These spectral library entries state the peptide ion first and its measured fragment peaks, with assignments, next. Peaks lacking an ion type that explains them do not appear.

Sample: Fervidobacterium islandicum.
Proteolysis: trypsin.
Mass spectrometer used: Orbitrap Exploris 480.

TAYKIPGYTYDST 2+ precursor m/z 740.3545
120.066 ... 20 "y1";
136.076 ... 100 "imm. Y";
145.097 ... 51 "a2";
173.092 ... 25 "b2";
189.087 ... 30 "y2-H2O";
203.066 ... 17 "internal DS";
207.098 ... 31 "y2";
279.096 ... 12 "internal YD";
292.166 ... 35 "internal YK";
318.146 ... 17 "b3-H2O";
336.153 ... 16 "b3";
380.144 ... 19 "internal TYD";
464.248 ... 19 "b4";
559.325 ... 27 "b5-H2O";
577.334 ... 61 "b5";
697.277 ... 45 "internal PGYTYD";
894.470 ... 13 "b8";
903.363 ... 24 "y8"
Certainty: very strong

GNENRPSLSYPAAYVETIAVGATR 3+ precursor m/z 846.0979
136.076 ... 61 "imm. Y";
141.103 ... 10 "internal PA-CO";
169.097 ... 25 "internal PA";
175.119 ... 9 "y1";
185.092 ... 2 "internal PS";
201.124 ... 2 "internal SL";
207.113 ... 3 "internal AY-CO";
229.118 ... 5 "internal VE";
235.109 ... 4 "internal AY";
235.144 ... 9 "internal YV-CO";
240.135 ... 31 "internal PAA";
259.141 ... 4 "y2-NH3";
263.139 ... 7 "internal YV";
276.168 ... 5 "y2";
332.161 ... 4 "internal YPA";
347.205 ... 8 "y3";
387.200 ... 3 "y4-NH3";
403.199 ... 13 "internal YPAA";
404.226 ... 40 "y4";
469.230 ... 2 "b9-H2O^2";
502.267 ... 5 "internal PAAYV";
503.294 ... 28 "y5";
550.763 ... 3 "b10-H2O^2";
559.767 ... 6 "b10^2";
571.261 ... 6 "b5";
574.331 ... 65 "y6";
599.287 ... 3 "b11-H2O^2";
599.784 ... 3 "b11-NH3^2";
608.291 ... 8 "b11^2";
631.311 ... 4 "internal PAAYVE";
634.809 ... 4 "b12-H2O^2";
635.299 ... 4 "b12-NH3^2";
643.810 ... 13 "b12^2";
670.324 ... 6 "b13-H2O^2";
670.825 ... 10 "b13-H2O^2 M+1";
679.330 ... 24 "b13^2";
687.416 ... 31 "y7";
709.887 ... 4 "y14^2";
751.860 ... 5 "b14-H2O^2";
752.351 ... 5 "b14-NH3^2";
760.862 ... 12 "b14^2";
788.464 ... 48 "y8";
840.435 ... 3 "a8";
868.430 ... 7 "b8";
899.491 ... 8 "y9-H2O";
917.506 ... 100 "y9";
927.470 ... 3 "a9";
937.453 ... 9 "b9-H2O";
955.461 ... 16 "b9";
973.465 ... 2 "b18-NH3^2";
998.568 ... 4 "y10-H2O";
1016.574 ... 50 "y10";
1090.527 ... 27 "a10";
1100.512 ... 5 "b10-H2O";
1118.523 ... 59 "b10";
1179.637 ... 32 "y11";
1250.671 ... 15 "y12";
1258.615 ... 5 "a12";
1286.614 ... 11 "b12";
1321.703 ... 10 "y13";
1357.653 ... 29 "b13";
1418.769 ... 15 "y14";
1520.724 ... 14 "b14"
Certainty: very strong

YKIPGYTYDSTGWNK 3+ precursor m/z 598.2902
129.102 ... 43 "y1-H2O";
136.076 ... 100 "imm. Y";
155.081 ... 8 "internal PG";
159.092 ... 10 "imm. W";
237.124 ... 14 "internal YT-CO";
261.156 ... 17 "y2";
265.117 ... 7 "internal YT";
292.165 ... 19 "b2";
318.147 ... 8 "internal PGY";
405.251 ... 15 "b3";
504.256 ... 15 "y4";
605.304 ... 13 "y5";
692.338 ... 18 "y6";
807.366 ... 33 "y7";
823.428 ... 8 "b7"
Certainty: very strong

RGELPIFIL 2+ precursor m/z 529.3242
120.081 ... 82 "imm. F";
277.159 ... 27 "b5^2";
456.257 ... 21 "b4";
638.402 ... 25 "a6";
666.395 ... 68 "b6";
785.464 ... 71 "a7";
813.457 ... 100 "b7"
Certainty: very strong

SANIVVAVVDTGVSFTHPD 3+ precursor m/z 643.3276
131.082 ... 47 "a2";
143.119 ... 32 "internal VA-CO";
159.077 ... 55 "b2";
171.112 ... 31 "internal VA";
199.146 ... 37 "internal VV";
215.103 ... 36 "internal VD";
231.097 ... 57 "y2";
270.182 ... 60 "internal VVA";
273.119 ... 100 "b3";
368.157 ... 42 "y3";
386.202 ... 49 "b4";
469.205 ... 34 "y4";
473.216 ... 54 "internal SFTH";
485.271 ... 30 "b5";
616.270 ... 32 "y5";
655.378 ... 37 "b7";
703.311 ... 92 "y6";
802.370 ... 51 "y7";
859.382 ... 44 "y8";
960.433 ... 33 "y9";
1075.462 ... 37 "y10";
1076.473 ... 37 "y10 M+1"
Certainty: very strong